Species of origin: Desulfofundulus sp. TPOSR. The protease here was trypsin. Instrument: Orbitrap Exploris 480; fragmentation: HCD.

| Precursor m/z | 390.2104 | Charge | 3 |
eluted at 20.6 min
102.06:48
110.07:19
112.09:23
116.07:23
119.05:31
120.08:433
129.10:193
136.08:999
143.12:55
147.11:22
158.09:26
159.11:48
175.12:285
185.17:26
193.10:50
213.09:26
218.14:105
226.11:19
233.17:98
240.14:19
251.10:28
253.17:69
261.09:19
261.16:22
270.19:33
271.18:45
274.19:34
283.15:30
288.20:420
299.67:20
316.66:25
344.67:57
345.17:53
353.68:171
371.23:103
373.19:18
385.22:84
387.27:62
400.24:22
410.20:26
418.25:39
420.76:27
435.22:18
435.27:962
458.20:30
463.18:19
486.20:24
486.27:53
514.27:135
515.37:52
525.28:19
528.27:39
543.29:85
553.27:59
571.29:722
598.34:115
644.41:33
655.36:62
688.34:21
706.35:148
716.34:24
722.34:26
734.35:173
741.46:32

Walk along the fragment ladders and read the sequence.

The neutral mass is 1167.609 Da for the 3+ precursor at m/z 390.2104.

y ions read from the C-terminal end; the starting point is water plus a proton (19.018):
y1 175.12: +156.10 = R
y2 288.20: +113.08 = L/I
y3 435.27: +147.07 = F
y4 598.34: +163.07 = Y
y5 655.36: +57.02 = G
MH+ exceeds the last y ion by 513.26, corresponding to unidentified residues

From the N-terminus, the b series, with one proton (1.007) as its origin:
b2 270.19: +269.18 = maybe L/I + R; order not shown
b3 385.22: +115.03 = D
b4 514.27: +129.05 = possibly E
b5 571.29: +57.02 = G
b6 734.35: +163.06 = Y
Remainder from the last b ion to MH+ minus water: 416.26 = unidentified residues

Reading, N- to C-terminus: <269.18>D<129.05>GYFLR (unresolved stretches are given as masses). I and L are not distinguished.

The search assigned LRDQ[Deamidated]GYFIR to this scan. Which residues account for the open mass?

LR accounts for the 269.18 gap (calc. 269.185).
Q[Deamidated] accounts for the 129.05 gap (calc. 129.043).
Total: 1167.604 Da calculated, 1167.609 Da from the precursor.

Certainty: almost certain
Assigned peaks: 112.09 (imm R-17), 120.08 (imm F), 136.08 (imm Y), 158.09 (y1-17), 175.12 (y1), 218.14 (y3^2), 233.17 (internal FI-28), 253.17 (b2-17), 261.16 (internal FI), 270.19 (b2), 271.18 (y2-17), 288.20 (y2), 299.67 (y4^2), 385.22 (b3), 418.25 (y3-17), 435.27 (y3), 458.20 (internal RDQ[Deamidated]G), 514.27 (b4), 528.27 (y8^2), 543.29 (a5), 553.27 (b5-18), 571.29 (b5), 598.34 (y4), 655.36 (y5), 706.35 (a6), 716.34 (b6-18), 734.35 (b6)